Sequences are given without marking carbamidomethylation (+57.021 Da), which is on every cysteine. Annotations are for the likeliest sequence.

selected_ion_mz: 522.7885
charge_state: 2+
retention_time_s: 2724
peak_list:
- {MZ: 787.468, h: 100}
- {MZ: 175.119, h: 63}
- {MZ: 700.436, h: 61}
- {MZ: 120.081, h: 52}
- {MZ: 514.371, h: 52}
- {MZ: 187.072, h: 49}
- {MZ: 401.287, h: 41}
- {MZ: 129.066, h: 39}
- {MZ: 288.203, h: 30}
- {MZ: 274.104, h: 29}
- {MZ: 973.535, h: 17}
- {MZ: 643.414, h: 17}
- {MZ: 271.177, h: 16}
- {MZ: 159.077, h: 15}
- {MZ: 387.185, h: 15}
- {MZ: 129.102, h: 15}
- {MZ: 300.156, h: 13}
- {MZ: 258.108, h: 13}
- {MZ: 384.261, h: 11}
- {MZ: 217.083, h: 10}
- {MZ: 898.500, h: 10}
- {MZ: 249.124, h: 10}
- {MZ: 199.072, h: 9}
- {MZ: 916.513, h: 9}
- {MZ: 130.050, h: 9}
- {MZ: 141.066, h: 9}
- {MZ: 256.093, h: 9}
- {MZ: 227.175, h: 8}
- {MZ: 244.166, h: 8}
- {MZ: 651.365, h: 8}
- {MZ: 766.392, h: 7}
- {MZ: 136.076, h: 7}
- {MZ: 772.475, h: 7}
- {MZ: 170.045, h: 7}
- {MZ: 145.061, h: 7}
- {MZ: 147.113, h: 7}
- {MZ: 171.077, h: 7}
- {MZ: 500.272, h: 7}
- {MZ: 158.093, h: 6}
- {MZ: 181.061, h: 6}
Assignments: 787.47: y7; 175.12: y1; 700.44: y6; 514.37: y4; 187.07: int. GE; 401.29: y3; 129.07: b2; 288.20: y2; 274.10: int. GES; 973.54: y9; 643.41: y5; 271.18: y2-NH3; 159.08: int. GE-CO; 387.19: int. SGEI; 300.16: int. GEI; 258.11: b3; 384.26: y3-NH3; 217.08: int. ES; 898.50: y8-H2O; 199.07: int. ES-H2O; 916.51: y8; 256.09: int. GES-H2O; 227.18: int. II; 145.06: int. SG; 158.09: y1-NH3
Likeliest peptide: AGESGEIILR (secure, 99%)
Backbone bonds with an ion: 9 of 9 | Protein match: AMP-binding protein (TDE_0040, Q73RP5) | Residues: 388-397 | Observed mass: 1043.562 Da

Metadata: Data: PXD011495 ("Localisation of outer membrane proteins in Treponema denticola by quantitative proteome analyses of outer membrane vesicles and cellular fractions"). Taxonomy: Treponema denticola ATCC 35405. Label-free proteomics of Treponema denticola outer membrane vesicles and cellular fractions to localise outer membrane proteins and lipoproteins. Whole cell samples are compared with other fractions across replicates. Sample conditions: strain: ATCC 35405. Digestion of the proteins employed trypsin. Fragmentation: HCD; instrument: Q Exactive.